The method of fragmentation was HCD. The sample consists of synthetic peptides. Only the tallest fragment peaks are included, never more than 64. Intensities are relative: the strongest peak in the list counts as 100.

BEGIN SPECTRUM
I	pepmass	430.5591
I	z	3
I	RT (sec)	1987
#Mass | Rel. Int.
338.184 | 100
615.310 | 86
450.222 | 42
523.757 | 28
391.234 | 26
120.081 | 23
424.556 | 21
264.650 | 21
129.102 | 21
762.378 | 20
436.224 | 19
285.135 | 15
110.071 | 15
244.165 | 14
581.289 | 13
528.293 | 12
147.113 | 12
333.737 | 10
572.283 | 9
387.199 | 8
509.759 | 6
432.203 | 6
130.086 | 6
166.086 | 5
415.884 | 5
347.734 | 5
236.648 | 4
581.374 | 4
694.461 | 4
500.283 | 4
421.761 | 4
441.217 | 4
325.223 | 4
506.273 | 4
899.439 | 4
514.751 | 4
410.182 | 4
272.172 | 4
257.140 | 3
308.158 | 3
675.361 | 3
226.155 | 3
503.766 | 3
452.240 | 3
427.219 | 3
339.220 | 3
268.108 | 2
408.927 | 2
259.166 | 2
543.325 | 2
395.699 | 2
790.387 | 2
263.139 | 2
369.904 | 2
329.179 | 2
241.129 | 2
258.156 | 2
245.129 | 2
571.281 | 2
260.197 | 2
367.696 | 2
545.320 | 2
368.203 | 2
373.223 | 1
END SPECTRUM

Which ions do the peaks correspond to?
imm H (110.07); imm F (120.08); y_1-H2O (129.10); y_1-NH3 (130.09); y_1 (147.11); y_2-H2O (226.16); b_2-NH3 (241.13); y_2 (244.17); int(FP) (245.13); int(FH-CO) (257.14); b_2 (258.16); y_4(2+) (264.65); int(FH) (285.14); b_5(2+) (308.16); y_5(2+) (338.18); y_3-H2O (373.22); b_3 (387.20); y_3 (391.23); y_6(2+) (395.70); precursor-H2O(3+) (424.56); int(FHF) (432.20); b_7-H2O(2+) (441.22); b_7(2+) (450.22); y_7(2+) (452.24); b_4 (500.28); b_8-H2O(2+) (514.75); b_8(2+) (523.76); y_4 (528.29); b_9(2+) (572.28); b_5 (615.31); y_5 (675.36); b_6 (762.38); y_6 (790.39); b_7 (899.44)

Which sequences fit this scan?
TRELDFHFPK, 99%